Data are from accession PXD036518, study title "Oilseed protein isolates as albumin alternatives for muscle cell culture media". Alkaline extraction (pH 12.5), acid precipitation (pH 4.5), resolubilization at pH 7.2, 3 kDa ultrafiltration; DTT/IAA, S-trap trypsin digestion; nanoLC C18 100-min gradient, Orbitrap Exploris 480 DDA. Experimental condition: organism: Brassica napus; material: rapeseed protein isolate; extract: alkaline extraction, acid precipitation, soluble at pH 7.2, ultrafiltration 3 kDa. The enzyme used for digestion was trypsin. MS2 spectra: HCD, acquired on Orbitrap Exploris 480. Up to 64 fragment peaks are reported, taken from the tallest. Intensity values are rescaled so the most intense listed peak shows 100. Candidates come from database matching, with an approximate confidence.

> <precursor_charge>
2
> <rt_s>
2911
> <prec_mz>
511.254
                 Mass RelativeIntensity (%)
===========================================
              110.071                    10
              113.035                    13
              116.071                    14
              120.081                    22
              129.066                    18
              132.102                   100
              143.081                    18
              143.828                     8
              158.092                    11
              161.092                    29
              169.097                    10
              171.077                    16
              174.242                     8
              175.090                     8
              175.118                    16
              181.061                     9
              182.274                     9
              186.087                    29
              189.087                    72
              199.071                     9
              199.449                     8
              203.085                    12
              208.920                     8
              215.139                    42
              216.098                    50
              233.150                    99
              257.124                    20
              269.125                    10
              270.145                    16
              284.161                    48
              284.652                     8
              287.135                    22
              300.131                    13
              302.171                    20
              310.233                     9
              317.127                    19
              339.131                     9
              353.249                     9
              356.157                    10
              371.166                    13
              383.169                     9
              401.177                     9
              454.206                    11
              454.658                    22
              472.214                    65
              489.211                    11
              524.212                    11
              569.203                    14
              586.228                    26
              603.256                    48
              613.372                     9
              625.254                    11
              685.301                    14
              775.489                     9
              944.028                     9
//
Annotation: y1 +L 132.102, y2 +T 233.150, b2 +TN 216.098, b3 +A 287.135, b4 +N 401.177, b5 +A 472.214, b6 +M 603.256, y2-18 215.139, y3-18 302.171, b2-17 199.071, b3-18 269.125, b4-18 383.169, b5-18 454.206, b6-17 586.228, b7-17 685.301, NA-28 internal 158.092, ST-28 internal 161.092, ST-18 internal 171.077, AM-28 internal 175.090, NA internal 186.087, ST internal 189.087, AM internal 203.085, ANA internal 257.124, NAN internal 300.131, NAM internal 317.127, NANA internal 371.166
Match: TNANAMVSTL, 0.99
Elemental formula: C41H72N12O16S; Calculated monoisotopic mass: 1020.4910 Da; Explained intensity: 67%; Order taken from the database: T1-N2, V7-S8